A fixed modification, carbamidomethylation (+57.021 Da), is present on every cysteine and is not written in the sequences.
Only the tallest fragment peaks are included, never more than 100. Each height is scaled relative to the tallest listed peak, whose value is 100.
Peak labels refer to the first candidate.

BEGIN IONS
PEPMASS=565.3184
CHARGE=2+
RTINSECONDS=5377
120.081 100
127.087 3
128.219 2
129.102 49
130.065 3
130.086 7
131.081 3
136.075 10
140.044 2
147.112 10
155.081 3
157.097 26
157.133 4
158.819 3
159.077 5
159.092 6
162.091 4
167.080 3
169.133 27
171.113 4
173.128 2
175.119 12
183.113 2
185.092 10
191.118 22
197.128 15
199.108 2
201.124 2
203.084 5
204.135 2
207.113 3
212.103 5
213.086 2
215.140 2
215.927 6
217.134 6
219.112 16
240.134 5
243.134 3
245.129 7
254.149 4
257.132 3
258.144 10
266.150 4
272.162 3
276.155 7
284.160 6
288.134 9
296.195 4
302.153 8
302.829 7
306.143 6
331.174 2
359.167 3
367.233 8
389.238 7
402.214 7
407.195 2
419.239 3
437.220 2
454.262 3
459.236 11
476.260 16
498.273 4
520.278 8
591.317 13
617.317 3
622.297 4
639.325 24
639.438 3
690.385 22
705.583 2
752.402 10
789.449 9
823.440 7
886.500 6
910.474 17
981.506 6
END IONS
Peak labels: 147.11: y1, 276.16: y2, 389.24: y3, 520.28: y4, 591.32: y5, 690.39: y6, 789.45: y7, 886.50: y8, 157.10: b2, 130.09: y1-NH3, 258.14: y2-H2O, 129.10: a2, 266.15: int(VSP-H2O), 284.16: int(VSP), 296.20: int(PVV), 302.15: int(VAM), 367.23: int(PVVA), 498.27: int(PVVAM)
Proposed peptide: GVSPVVAMLEK 0.99
Modified residues: none
Chemical formula: C50H88N12O15S
Explained intensity: 31%
Protein match: Probable amidohydrolase (PMI1259, B4F2U7)
Protein positions: 306-316
Measured neutral mass: 1128.622 Da
Another precursor seems to contribute: FASALYGPFR, 2+, precursor 564.80. Ions: 175.12: y1, 219.11: b2, 306.14: b3, 419.24: y3, 476.26: y4, 639.33: y5, 752.40: y6, 823.44: y7, 910.47: y8

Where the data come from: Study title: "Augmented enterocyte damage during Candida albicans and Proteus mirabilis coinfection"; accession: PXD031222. The study covers Candida albicans and Proteus mirabilis HI4320. Sample details: strain: HI4320; medium: KBM cell culture medium; treatment: none (unconditioned medium); time: 5 h. enzyme=trypsin. The peptides were measured on Q Exactive HF.